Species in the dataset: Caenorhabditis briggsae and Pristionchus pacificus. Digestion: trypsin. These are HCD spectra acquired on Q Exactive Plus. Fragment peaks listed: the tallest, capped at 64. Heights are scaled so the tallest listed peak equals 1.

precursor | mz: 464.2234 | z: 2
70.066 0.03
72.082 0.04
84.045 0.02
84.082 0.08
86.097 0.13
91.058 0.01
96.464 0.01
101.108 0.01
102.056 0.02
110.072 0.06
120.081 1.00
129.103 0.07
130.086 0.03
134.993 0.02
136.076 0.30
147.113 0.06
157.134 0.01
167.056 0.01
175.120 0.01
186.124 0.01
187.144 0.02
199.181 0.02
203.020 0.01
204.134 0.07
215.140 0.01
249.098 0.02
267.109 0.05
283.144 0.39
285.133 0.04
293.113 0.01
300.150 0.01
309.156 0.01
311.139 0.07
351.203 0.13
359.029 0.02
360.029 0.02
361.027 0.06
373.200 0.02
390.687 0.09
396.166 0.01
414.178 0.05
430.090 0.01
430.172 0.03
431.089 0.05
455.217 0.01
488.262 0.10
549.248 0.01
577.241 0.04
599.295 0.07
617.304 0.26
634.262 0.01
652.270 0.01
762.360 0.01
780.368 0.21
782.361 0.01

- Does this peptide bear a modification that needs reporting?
  No modifications to list.

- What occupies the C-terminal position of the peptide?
  K (lysine).

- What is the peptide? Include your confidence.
  1. FYEHFGK (99%)

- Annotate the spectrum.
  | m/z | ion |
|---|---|
| 147.113 | y1 |
| 204.134 | y2 |
| 351.203 | y3 |
| 488.262 | y4 |
| 617.304 | y5 |
| 309.156 | y5²⁺ |
| 780.368 | y6 |
| 390.687 | y6²⁺ |
| 311.139 | b2 |
| 577.241 | b4 |
| 129.103 | y1-H2O |
| 130.086 | y1-NH3 |
| 186.124 | y2-H2O |
| 599.295 | y5-H2O |
| 300.150 | y5-H2O²⁺ |
| 762.360 | y6-H2O |
| 283.144 | a2 |
| 549.248 | a4 |
| 455.217 | p-H2O²⁺ |
| 249.098 | EH-H2O internal |
| 267.109 | EH internal |
| 285.133 | HF internal |
| 293.113 | YE internal |
| 396.166 | EHF-H2O internal |
| 414.178 | EHF internal |
| 430.172 | YEH internal |
| 84.045 | immonium E-H2O |
| 84.082 | immonium K-NH3 |
| 101.108 | immonium K |
| 102.056 | immonium E |
| 110.072 | immonium H |
| 120.081 | immonium F |
| 136.076 | immonium Y |

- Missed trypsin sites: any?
  None present.